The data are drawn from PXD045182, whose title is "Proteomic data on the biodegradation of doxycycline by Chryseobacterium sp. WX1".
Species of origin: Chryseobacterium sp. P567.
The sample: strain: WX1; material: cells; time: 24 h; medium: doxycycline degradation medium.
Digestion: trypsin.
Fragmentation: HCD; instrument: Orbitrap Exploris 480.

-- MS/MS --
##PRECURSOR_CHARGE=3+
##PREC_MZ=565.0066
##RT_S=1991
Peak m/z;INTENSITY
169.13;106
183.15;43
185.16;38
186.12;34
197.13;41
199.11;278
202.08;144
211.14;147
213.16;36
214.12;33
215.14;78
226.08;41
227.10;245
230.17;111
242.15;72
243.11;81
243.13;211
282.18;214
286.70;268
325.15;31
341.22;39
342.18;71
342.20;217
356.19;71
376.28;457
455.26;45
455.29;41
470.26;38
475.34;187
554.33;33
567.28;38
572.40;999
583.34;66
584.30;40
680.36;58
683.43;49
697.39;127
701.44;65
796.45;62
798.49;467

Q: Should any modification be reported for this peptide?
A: Yes, as follows: a TMT 6/10/11-plex tag on K13.

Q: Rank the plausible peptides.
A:
1. IEVIQNVVPEPVK[+229.1629] [confident]

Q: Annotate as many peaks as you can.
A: y1 +K[+229.1629] 376.28 | y2 +V 475.34 | y3 +P 572.40 | y3^2 286.70 | y4 +E 701.44 | y5 +P 798.49 | b2 +IE 243.13 | b3 +V 342.20 | b4 +I 455.29 | b5 +Q 583.34 | b6 +N 697.39 | b7 +V 796.45 | y4-H2O 683.43 | b6-NH3 680.36 | a2 215.14 | internal-VP-CO 169.13 | internal-VI-CO 185.16 | internal-NV-CO 186.12 | internal-VP 197.13 | internal-PE-CO 199.11 | internal-VI 213.16 | internal-NV 214.12 | internal-PE 227.10 | internal-IQ 242.15 | internal-QN 243.11 | internal-VIQ 341.22 | internal-QNV 342.18 | internal-IQN 356.19 | internal-VIQN 455.26 | internal-EVIQ 470.26 | whole tag 230.17